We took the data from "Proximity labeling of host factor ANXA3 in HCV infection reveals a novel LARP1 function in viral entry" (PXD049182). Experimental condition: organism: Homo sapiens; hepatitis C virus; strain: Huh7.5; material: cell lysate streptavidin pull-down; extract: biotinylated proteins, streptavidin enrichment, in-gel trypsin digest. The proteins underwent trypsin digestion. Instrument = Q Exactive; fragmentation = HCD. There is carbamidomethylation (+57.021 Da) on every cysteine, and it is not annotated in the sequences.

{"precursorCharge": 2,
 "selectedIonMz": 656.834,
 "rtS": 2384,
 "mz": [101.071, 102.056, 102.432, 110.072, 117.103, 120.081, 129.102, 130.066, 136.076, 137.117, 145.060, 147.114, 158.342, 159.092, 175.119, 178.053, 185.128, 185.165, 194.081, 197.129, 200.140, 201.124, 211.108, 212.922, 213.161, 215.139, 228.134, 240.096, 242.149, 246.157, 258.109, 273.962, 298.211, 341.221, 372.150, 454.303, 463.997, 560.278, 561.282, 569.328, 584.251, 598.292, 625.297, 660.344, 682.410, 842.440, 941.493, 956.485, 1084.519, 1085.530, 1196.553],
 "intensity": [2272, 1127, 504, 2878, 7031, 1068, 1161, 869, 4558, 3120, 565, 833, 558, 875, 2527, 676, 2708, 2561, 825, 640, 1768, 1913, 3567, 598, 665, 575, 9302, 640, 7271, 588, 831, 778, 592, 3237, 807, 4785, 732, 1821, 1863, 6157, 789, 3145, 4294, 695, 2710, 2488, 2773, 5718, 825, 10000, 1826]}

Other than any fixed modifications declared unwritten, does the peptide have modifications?
Yes, this peptide has a heavy SILAC label on R11.

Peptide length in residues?
It contains 11 residues.

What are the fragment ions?
1085.53: y_9
228.13: b_2
242.15: y_2
569.33: y_5
956.49: y_8
454.30: y_4
211.11: b_2-NH3
341.22: y_3
598.29: y_10-H2O++
682.41: y_6
185.13: y_1
185.17: internal LV-CO
842.44: y_7
101.07: Imm-Q
1196.55: y_10-NH3
200.14: a_2
102.06: Imm-E
258.11: internal QE
372.15: internal QEN
213.16: internal LV
240.10: internal QE-H2O

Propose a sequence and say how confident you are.
VQENCIDLVGR[+10.0083], 99%

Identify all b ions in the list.
b2.

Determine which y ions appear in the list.
y1, y2, y3, y4, y5, y6, y7, y8 and y9.

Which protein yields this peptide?
Splicing factor 3B subunit 1 (SF3B1, O75533, Homo sapiens), residues 1031 to 1041.

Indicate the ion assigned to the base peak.
Ion y_9 is the peak at m/z 1085.530: the last 9 residues (ENCIDLVGR), charge 1+.